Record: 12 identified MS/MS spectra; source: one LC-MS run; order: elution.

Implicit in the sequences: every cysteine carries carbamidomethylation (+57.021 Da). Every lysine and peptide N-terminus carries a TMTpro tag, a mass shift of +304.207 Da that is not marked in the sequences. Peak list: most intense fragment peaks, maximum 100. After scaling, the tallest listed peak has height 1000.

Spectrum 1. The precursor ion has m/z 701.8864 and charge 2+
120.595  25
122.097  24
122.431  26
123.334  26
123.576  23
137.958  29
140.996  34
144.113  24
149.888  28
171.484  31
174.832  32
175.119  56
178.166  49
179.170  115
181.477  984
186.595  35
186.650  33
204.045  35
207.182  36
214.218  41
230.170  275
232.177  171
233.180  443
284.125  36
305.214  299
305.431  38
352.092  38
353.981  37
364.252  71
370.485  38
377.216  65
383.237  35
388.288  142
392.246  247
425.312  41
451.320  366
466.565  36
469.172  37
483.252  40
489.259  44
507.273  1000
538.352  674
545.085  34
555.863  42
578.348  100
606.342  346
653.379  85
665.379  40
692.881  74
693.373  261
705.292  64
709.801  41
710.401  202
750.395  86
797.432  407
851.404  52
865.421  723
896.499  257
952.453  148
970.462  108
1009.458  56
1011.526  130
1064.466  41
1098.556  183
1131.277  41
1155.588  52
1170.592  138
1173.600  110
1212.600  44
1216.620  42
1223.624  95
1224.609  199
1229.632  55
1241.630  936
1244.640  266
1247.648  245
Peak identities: [(305.214, "tag ion"), (364.252, "a1"), (392.246, "b1"), (451.320, "y1"), (489.259, "b2-18"), (507.273, "b2"), (538.352, "y2"), (578.348, "a3"), (606.342, "b3"), (653.379, "y3"), (665.379, "a4"), (692.881, "parent-18(2+)"), (693.373, "b4"), (710.401, "y4"), (750.395, "b5"), (797.432, "y5"), (865.421, "b6"), (896.499, "y6"), (952.453, "b7"), (1011.526, "y7")]
ID: SDVSGDSK, near certain, 99%
Matched intensity: 48% | Taxon: Mus musculus

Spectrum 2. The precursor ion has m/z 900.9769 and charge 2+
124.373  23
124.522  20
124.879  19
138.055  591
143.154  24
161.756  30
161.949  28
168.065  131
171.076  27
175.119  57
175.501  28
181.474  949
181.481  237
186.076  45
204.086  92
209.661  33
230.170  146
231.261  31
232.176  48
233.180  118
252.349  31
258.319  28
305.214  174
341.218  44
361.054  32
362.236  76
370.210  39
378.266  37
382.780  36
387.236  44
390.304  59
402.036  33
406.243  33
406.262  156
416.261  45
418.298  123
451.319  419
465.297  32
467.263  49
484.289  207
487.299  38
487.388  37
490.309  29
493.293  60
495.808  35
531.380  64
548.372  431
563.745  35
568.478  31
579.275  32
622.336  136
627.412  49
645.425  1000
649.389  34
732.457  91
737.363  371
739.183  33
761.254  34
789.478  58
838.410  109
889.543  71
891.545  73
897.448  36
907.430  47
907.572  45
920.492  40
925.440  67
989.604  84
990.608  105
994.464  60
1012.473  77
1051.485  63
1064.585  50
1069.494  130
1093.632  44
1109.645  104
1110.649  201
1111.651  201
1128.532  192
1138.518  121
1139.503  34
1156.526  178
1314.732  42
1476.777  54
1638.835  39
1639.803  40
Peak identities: [(305.214, "tag ion"), (378.266, "a1"), (406.262, "b1"), (451.319, "y1"), (465.297, "a2"), (493.293, "b2"), (548.372, "y2"), (622.336, "b3"), (627.412, "y3-18"), (645.425, "y3"), (732.457, "y4"), (737.363, "b4"), (789.478, "y5"), (838.410, "b5"), (897.448, "a6"), (907.430, "b6-18"), (925.440, "b6"), (994.464, "b7-18"), (1012.473, "b7"), (1051.485, "b8-18"), (1064.585, "y8"), (1069.494, "b8"), (1128.532, "a9"), (1138.518, "b9-18"), (1156.526, "b9")]
ID: TSEDTSSGSPPK, near certain, 99%
Matched intensity: 45% | Taxon: Mus musculus

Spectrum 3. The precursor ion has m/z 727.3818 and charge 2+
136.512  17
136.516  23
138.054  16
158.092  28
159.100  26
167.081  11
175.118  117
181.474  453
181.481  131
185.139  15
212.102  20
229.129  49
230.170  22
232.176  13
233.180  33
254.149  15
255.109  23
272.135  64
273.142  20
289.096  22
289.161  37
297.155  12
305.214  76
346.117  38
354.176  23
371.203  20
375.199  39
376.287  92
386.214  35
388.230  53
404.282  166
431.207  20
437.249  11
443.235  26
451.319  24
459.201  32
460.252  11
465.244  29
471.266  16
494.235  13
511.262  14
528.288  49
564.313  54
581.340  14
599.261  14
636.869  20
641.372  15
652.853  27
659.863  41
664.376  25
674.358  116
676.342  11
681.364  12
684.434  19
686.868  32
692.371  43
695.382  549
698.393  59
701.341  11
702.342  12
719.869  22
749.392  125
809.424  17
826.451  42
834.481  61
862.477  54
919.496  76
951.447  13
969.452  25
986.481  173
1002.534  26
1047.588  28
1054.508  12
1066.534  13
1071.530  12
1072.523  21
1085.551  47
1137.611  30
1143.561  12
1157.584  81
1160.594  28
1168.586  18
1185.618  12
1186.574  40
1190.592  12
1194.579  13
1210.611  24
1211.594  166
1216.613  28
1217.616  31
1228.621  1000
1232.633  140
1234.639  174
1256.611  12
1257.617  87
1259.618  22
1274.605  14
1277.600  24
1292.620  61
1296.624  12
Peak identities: [(158.092, "y1-17"), (175.118, "y1"), (272.135, "y2-17"), (289.161, "y2"), (305.214, "tag ion"), (371.203, "y3-17"), (376.287, "a1"), (388.230, "y3"), (404.282, "b1"), (471.266, "y4-64"), (528.288, "y5-64"), (564.313, "b2"), (641.372, "y6-64"), (664.376, "a3"), (674.358, "b3-18"), (692.371, "b3"), (695.382, "parent-64(2+)"), (698.393, "y7-64"), (749.392, "b4"), (826.451, "y8-64"), (834.481, "a5"), (862.477, "b5"), (919.496, "b6"), (986.481, "y9-64"), (1002.534, "b7-64"), (1066.534, "b7")]
ID: VCQGIGM(ox)VNR, near certain, 99%
Matched intensity: 37%

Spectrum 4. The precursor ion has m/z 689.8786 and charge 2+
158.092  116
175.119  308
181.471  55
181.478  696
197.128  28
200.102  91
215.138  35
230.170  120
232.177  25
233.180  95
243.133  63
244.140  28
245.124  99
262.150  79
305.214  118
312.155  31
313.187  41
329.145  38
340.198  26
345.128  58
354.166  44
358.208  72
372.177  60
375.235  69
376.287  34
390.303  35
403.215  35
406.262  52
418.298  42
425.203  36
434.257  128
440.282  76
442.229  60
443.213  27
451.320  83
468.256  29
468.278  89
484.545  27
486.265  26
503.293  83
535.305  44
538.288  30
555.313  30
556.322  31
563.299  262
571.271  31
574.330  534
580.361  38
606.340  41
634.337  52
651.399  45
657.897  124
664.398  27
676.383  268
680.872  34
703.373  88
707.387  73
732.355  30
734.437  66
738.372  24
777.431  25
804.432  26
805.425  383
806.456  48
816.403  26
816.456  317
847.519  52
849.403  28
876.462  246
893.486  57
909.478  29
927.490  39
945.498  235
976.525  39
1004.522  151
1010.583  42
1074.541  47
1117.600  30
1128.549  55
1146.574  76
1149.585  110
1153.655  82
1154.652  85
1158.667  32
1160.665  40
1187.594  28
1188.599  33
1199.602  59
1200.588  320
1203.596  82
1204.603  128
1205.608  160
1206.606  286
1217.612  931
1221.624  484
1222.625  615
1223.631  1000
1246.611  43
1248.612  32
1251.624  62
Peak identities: [(158.092, "y1-17"), (175.119, "y1"), (244.140, "y2-18"), (245.124, "y2-17"), (262.150, "y2"), (305.214, "tag ion"), (313.187, "internal AQL"), (329.145, "internal EAQ"), (354.166, "internal ELE-18"), (358.208, "y3-17"), (372.177, "internal ELE"), (375.235, "y3"), (406.262, "a1"), (434.257, "b1"), (442.229, "internal LEAQ"), (443.213, "internal ELEA"), (486.265, "y4-17"), (503.293, "y4"), (535.305, "a2"), (556.322, "y5-18"), (563.299, "b2"), (574.330, "y5"), (676.383, "b3"), (680.872, "parent-18(2+)"), (703.373, "y6"), (777.431, "a4"), (805.425, "b4"), (816.456, "y7"), (876.462, "b5"), (927.490, "y8-18"), (945.498, "y8"), (976.525, "a6"), (1004.522, "b6"), (1117.600, "b7")]
ID: EELEAQLSR, near certain, 99%
Matched intensity: 36% | Taxon: Mus musculus

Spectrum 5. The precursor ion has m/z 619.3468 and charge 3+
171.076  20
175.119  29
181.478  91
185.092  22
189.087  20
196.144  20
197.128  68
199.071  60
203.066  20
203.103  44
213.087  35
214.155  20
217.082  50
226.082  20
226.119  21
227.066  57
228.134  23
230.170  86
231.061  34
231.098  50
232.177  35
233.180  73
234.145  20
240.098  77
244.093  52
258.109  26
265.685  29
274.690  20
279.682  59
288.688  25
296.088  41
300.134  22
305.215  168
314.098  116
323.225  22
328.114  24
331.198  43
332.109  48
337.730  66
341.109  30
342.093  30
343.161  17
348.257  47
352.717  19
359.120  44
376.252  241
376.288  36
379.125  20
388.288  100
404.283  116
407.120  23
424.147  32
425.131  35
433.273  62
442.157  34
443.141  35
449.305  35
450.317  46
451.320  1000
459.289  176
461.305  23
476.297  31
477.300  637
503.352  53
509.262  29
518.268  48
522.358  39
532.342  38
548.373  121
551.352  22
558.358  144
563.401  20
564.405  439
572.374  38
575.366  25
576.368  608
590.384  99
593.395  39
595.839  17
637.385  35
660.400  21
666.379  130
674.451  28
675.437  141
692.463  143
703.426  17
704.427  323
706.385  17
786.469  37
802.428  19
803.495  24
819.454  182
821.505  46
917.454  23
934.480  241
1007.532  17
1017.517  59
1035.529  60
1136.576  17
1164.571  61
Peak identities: [(189.087, "internal DT-28"), (199.071, "internal DT-18"), (203.066, "internal DD-28"), (203.103, "internal TE-28"), (213.087, "internal TE-18"), (217.082, "internal DT"), (228.134, "internal VQ"), (231.061, "internal DD"), (231.098, "internal TE"), (240.098, "internal EQ-18"), (244.093, "internal QD"), (258.109, "internal EQ"), (305.215, "tag ion"), (314.098, "internal DDT-18"), (332.109, "internal DDT"), (343.161, "internal VQD"), (348.257, "a1"), (359.120, "internal QDD"), (376.252, "b1"), (449.305, "a2"), (451.320, "y1"), (459.289, "b2-18"), (477.300, "b2"), (548.373, "a3"), (558.358, "b3-18"), (564.405, "y2"), (576.368, "b3"), (674.451, "y3-18"), (675.437, "y3-17"), (692.463, "y3"), (704.427, "b4"), (802.428, "b5-17"), (803.495, "y4-18"), (819.454, "b5"), (821.505, "y4"), (917.454, "b6-17"), (934.480, "b6"), (1007.532, "a7"), (1017.517, "b7-18"), (1035.529, "b7"), (1136.576, "a8"), (1164.571, "b8")]
ID: ATVQDDTEQLK, near certain, 99%
Matched intensity: 71% | Taxon: Mus musculus

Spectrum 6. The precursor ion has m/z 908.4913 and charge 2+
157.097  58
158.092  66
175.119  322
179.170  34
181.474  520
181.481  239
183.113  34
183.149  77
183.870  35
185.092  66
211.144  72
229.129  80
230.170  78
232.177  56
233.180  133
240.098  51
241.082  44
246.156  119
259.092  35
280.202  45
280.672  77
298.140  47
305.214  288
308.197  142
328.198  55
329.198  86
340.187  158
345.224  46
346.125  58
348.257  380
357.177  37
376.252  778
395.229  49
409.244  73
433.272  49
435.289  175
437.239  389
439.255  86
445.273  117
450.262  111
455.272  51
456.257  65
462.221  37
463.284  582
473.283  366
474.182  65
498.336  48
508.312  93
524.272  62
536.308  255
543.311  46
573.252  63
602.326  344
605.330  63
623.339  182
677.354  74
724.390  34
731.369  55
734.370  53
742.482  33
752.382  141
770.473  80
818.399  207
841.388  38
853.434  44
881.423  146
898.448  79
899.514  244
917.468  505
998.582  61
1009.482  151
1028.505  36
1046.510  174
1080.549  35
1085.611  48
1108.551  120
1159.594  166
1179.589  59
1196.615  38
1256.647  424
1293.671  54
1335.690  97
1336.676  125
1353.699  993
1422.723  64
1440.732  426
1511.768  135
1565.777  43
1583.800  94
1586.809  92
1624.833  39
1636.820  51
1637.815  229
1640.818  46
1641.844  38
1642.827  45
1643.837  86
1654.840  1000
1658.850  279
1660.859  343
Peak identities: [(157.097, "internal SP-28"), (158.092, "y1-17"), (175.119, "y1"), (183.149, "internal PL-28"), (185.092, "internal SP"), (211.144, "internal PL"), (229.129, "y2-17"), (241.082, "internal EE-18"), (246.156, "y2"), (259.092, "internal EE"), (305.214, "tag ion"), (308.197, "internal PPL"), (328.198, "y3-17"), (340.187, "internal PLE"), (345.224, "y3"), (346.125, "internal SEE"), (348.257, "a1"), (357.177, "internal EQV"), (376.252, "b1"), (395.229, "internal SPPL"), (435.289, "a2"), (437.239, "internal PPLE"), (439.255, "internal PLEV"), (445.273, "b2-18"), (455.272, "y4-18"), (456.257, "y4-17"), (463.284, "b2"), (473.283, "y4"), (474.182, "internal SEEQ"), (536.308, "internal PPLEV"), (602.326, "y5"), (623.339, "internal PPLEVS"), (677.354, "y12(2+)"), (731.369, "y6"), (742.482, "a5"), (770.473, "b5"), (818.399, "y7"), (899.514, "b6"), (917.468, "y8"), (998.582, "b7"), (1028.505, "y9-18"), (1046.510, "y9"), (1085.611, "b8"), (1159.594, "y10"), (1256.647, "y11"), (1335.690, "y12-18"), (1336.676, "y12-17"), (1353.699, "y12"), (1422.723, "y13-18"), (1440.732, "y13"), (1624.833, "b13-17")]
ID: ASPPLEVSEEQVAR, near certain, 99%
Matched intensity: 63% | Taxon: Mus musculus

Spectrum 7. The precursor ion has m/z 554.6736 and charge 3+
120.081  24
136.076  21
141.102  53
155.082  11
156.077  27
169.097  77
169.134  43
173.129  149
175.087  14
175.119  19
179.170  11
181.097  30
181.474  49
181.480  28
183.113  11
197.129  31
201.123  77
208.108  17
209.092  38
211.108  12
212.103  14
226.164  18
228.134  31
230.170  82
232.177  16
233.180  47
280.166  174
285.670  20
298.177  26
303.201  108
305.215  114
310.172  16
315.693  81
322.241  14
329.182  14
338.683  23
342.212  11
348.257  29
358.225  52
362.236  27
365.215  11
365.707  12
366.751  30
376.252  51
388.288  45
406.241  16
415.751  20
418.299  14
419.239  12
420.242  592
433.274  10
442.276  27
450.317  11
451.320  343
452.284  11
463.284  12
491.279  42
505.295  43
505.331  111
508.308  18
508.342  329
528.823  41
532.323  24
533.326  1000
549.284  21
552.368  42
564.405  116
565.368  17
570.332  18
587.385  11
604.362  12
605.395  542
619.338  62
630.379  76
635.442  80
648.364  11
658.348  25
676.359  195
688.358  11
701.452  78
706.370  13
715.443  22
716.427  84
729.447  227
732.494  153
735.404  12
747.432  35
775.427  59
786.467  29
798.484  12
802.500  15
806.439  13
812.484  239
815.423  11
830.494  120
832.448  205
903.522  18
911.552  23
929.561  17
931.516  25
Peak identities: [(155.082, "internal PG"), (169.134, "internal PV-28"), (173.129, "internal VT-28"), (183.113, "internal VT-18"), (197.129, "internal PV"), (201.123, "internal VT"), (226.164, "y1(2+)"), (228.134, "internal VQ"), (280.166, "internal PVT-18"), (298.177, "internal PVT"), (303.201, "y3(2+)"), (305.215, "tag ion"), (329.182, "internal TVQ"), (420.242, "b1"), (451.320, "y1"), (505.331, "a2"), (508.308, "y7-17(2+)"), (508.342, "y2"), (533.326, "b2"), (587.385, "y3-18"), (605.395, "y3"), (630.379, "b3"), (701.452, "a4"), (715.443, "y4-18"), (716.427, "y4-17"), (729.447, "b4"), (802.500, "a5"), (812.484, "b5-18"), (830.494, "b5"), (911.552, "b6-18"), (929.561, "b6")]
ID: DIPVTVQPGK, near certain, 99%
Matched intensity: 65%

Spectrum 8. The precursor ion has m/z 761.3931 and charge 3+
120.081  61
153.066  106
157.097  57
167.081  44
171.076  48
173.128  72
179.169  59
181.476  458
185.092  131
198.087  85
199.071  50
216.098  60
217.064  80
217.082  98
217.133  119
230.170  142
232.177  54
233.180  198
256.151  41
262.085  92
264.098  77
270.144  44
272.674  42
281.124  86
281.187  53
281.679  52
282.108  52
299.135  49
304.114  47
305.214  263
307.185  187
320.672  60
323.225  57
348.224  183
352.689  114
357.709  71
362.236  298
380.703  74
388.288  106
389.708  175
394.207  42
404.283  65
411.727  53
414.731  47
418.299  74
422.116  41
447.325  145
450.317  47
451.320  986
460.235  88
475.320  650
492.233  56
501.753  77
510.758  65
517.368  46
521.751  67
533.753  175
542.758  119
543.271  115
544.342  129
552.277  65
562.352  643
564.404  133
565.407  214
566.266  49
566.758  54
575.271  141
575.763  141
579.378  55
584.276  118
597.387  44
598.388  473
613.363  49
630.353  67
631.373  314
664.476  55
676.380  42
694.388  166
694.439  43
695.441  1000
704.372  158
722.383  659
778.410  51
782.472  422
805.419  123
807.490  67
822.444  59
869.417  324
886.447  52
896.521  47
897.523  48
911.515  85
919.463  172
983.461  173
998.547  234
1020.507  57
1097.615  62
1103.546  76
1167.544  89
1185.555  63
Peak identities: [(120.081, "F immonium"), (157.097, "internal SP-28"), (167.081, "internal SP-18"), (185.092, "internal SP"), (198.087, "internal NT-18"), (199.071, "internal SE-18"), (216.098, "internal NT"), (217.082, "internal SE"), (262.085, "internal M(ox)N"), (304.114, "internal SES"), (305.214, "tag ion"), (348.224, "y3(2+)"), (362.236, "b1"), (422.116, "internal CM(ox)N"), (447.325, "a2"), (451.320, "y1"), (475.320, "b2"), (544.342, "b3-18"), (562.352, "b3"), (598.388, "y2"), (694.388, "a4"), (695.441, "y3"), (704.372, "b4-18"), (722.383, "b4"), (782.472, "y4"), (805.419, "b5-64"), (869.417, "b5"), (911.515, "y5"), (919.463, "b6-64"), (983.461, "b6"), (998.547, "y6"), (1020.507, "b7-64"), (1097.615, "y7"), (1167.544, "b8-18"), (1185.555, "b8")]
ID: GISCM(ox)NTTVSESPFK, near certain, 99%
Matched intensity: 59% | Taxon: Mus musculus

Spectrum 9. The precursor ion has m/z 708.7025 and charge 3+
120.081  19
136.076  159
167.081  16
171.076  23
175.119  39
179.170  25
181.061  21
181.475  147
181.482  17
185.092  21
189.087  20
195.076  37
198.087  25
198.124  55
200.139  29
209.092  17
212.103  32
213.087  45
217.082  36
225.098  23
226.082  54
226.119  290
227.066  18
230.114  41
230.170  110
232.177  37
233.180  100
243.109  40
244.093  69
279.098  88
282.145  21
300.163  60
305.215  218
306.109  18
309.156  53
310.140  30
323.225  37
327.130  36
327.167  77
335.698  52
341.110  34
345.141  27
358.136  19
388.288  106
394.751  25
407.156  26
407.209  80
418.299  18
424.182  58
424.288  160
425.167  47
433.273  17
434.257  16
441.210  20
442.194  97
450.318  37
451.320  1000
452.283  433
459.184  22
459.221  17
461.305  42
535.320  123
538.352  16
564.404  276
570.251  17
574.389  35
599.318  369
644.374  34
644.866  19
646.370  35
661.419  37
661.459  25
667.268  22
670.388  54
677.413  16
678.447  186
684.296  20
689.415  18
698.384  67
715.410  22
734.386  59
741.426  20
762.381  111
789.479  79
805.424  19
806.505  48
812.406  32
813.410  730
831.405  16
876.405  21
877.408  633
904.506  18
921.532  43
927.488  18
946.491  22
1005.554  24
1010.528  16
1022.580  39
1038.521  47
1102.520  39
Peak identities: [(120.081, "F immonium"), (136.076, "Y immonium"), (185.092, "internal DP-28"), (189.087, "internal TD-28"), (198.124, "internal PQ-28"), (212.103, "internal QT-18"), (213.087, "internal DP"), (217.082, "internal TD"), (226.119, "internal PQ"), (230.114, "internal QT"), (243.109, "internal QN"), (244.093, "internal DQ"), (279.098, "internal YD"), (305.215, "tag ion"), (309.156, "internal PQT-18"), (327.130, "internal QTD-18"), (327.167, "internal PQT"), (345.141, "internal QTD"), (358.136, "internal DQN"), (424.288, "a1"), (442.194, "internal DPQT"), (451.320, "y1"), (452.283, "b1"), (459.184, "internal TDQN"), (535.320, "b2-64"), (564.404, "y2"), (570.251, "internal PQTDQ"), (599.318, "b2"), (661.419, "y3-17"), (678.447, "y3"), (684.296, "internal PQTDQN"), (698.384, "b3-64"), (734.386, "a3"), (762.381, "b3"), (789.479, "y4-17"), (806.505, "y4"), (813.410, "b4-64"), (877.408, "b4"), (904.506, "y5-17"), (921.532, "y5"), (1005.554, "y6-17"), (1022.580, "y6"), (1038.521, "b6-64"), (1102.520, "b6")]
ID: FM(ox)YDPQTDQNIK, near certain, 99%
Matched intensity: 75%

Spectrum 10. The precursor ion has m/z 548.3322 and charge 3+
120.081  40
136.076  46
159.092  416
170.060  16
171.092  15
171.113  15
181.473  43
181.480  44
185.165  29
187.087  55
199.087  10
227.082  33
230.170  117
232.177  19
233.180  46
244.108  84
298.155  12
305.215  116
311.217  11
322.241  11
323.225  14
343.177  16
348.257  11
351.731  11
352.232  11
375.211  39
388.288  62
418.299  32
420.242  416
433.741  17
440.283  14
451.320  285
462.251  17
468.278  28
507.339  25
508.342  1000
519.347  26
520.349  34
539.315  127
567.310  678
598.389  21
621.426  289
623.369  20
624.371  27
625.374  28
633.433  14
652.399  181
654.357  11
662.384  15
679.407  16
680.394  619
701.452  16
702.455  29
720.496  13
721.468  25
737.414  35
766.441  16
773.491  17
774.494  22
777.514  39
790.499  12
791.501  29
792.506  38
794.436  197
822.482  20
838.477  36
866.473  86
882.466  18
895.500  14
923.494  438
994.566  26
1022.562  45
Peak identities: [(120.081, "F immonium"), (159.092, "W immonium"), (171.113, "internal IG"), (244.108, "internal WG"), (305.215, "tag ion"), (311.217, "y3(2+)"), (343.177, "internal WGV"), (420.242, "b1"), (451.320, "y1"), (508.342, "y2"), (539.315, "a2"), (567.310, "b2"), (621.426, "y3"), (652.399, "a3"), (662.384, "b3-18"), (680.394, "b3"), (720.496, "y4"), (777.514, "y5"), (838.477, "a4"), (866.473, "b4"), (895.500, "a5"), (923.494, "b5"), (994.566, "a6"), (1022.562, "b6")]
ID: DFIWGVIGK, near certain, 99%
Matched intensity: 78%

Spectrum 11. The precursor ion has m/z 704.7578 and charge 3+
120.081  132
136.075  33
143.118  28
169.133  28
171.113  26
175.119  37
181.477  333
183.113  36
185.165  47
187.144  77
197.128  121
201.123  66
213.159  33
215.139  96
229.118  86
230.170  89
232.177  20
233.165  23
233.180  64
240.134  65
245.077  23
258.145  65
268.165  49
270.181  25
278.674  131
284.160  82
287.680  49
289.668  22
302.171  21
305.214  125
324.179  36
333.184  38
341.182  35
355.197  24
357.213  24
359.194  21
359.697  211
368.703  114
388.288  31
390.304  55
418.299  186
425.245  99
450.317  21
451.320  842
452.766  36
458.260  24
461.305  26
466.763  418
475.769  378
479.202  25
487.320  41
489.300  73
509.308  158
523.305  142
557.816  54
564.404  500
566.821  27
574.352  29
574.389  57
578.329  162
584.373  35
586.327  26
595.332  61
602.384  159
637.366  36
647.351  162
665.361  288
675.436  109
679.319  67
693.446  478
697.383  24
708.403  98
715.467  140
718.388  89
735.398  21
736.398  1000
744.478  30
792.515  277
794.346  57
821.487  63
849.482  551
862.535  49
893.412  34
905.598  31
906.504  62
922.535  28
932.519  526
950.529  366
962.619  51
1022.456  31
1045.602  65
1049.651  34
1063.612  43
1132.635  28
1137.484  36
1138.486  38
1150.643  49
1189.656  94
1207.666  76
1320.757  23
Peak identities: [(143.118, "internal GL-28"), (171.113, "internal GL"), (183.113, "internal LS-18"), (185.165, "internal LV-28"), (187.144, "internal LT-28"), (197.128, "internal LT-18"), (201.123, "internal LS"), (213.159, "internal LV"), (215.139, "internal LT"), (229.118, "internal VE"), (240.134, "internal LSG-18"), (258.145, "internal LSG"), (270.181, "internal GLV"), (284.160, "internal TLS-18"), (302.171, "internal TLS"), (305.214, "tag ion"), (357.213, "internal SGLV"), (359.194, "internal TLSG"), (390.304, "a1"), (418.299, "b1"), (451.320, "y1"), (564.404, "y2"), (578.329, "b2"), (637.366, "a3"), (647.351, "b3-18"), (665.361, "b3"), (675.436, "y3-18"), (693.446, "y3"), (708.403, "a4"), (718.388, "b4-18"), (736.398, "b4"), (792.515, "y4"), (821.487, "a5"), (849.482, "b5"), (905.598, "y5"), (922.535, "a6"), (932.519, "b6-18"), (950.529, "b6"), (962.619, "y6"), (1045.602, "b7-18"), (1049.651, "y7"), (1063.612, "b7"), (1132.635, "b8-18"), (1150.643, "b8"), (1189.656, "b9-18"), (1207.666, "b9"), (1320.757, "b10")]
ID: LCSALTLSGLVEIK, near certain, 99%
Matched intensity: 65% | Taxon: Mus musculus

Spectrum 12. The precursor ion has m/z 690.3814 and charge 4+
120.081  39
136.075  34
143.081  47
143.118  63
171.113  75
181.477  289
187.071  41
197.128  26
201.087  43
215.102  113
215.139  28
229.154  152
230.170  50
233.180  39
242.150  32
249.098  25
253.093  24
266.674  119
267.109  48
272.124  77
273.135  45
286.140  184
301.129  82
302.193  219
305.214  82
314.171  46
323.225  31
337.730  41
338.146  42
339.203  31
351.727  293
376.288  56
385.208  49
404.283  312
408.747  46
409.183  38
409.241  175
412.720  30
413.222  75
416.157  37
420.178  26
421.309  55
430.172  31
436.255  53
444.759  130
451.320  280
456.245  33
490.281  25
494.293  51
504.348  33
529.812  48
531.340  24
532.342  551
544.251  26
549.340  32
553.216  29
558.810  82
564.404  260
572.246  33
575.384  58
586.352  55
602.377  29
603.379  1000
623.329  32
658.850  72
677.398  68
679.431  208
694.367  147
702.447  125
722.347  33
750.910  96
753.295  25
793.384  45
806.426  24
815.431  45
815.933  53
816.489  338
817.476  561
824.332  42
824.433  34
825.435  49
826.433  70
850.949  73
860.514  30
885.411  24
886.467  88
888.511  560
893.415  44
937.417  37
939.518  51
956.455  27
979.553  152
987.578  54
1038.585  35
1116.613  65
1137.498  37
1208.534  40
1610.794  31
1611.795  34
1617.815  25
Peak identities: [(136.075, "Y immonium"), (143.081, "internal AA"), (143.118, "internal AV-28"), (171.113, "internal AV"), (187.071, "internal DA"), (201.087, "internal AE"), (215.102, "internal VD"), (242.150, "internal AVA"), (249.098, "internal EH-18"), (253.093, "internal HD"), (267.109, "internal EH"), (272.124, "internal AAE"), (273.135, "internal HY-28"), (286.140, "internal AVD"), (301.129, "internal HY"), (305.214, "tag ion"), (314.171, "internal AEL"), (338.146, "internal AEH"), (376.288, "a1"), (385.208, "internal VDAV"), (404.283, "b1"), (408.747, "y4(2+)"), (409.183, "internal AAEH"), (416.157, "internal YHD"), (430.172, "internal EHY"), (451.320, "y1"), (490.281, "y5(2+)"), (504.348, "a2"), (532.342, "b2"), (553.216, "internal HYHD"), (558.810, "y6(2+)"), (564.404, "y2"), (575.384, "a3"), (586.352, "b3-17"), (603.379, "b3"), (623.329, "y7(2+)"), (658.850, "y8(2+)"), (679.431, "y3"), (694.367, "y9(2+)"), (702.447, "b4"), (750.910, "y10(2+)"), (806.426, "y11-18(2+)"), (815.431, "y11(2+)"), (815.933, "y11(2+) 13C"), (816.489, "y4"), (817.476, "b5"), (850.949, "y12(2+)"), (860.514, "a6"), (886.467, "y13(2+)"), (888.511, "b6"), (979.553, "y5"), (987.578, "b7"), (1116.613, "y6")]
ID: VQAVDAVAAELAAEHYHDIK, near certain, 99%
Matched intensity: 70% | Taxon: Mus musculus

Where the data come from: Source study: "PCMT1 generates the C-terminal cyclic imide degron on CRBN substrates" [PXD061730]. Species in the dataset: Homo sapiens and Mus musculus. Recorded for this sample: run type: fraction series; material: hippocampus; tmt channels: wild type and Crbn knockout mice (4 each); fraction: 10. The proteins underwent trypsin digestion. The instrument in this experiment was Orbitrap Eclipse; ions were fragmented by HCD.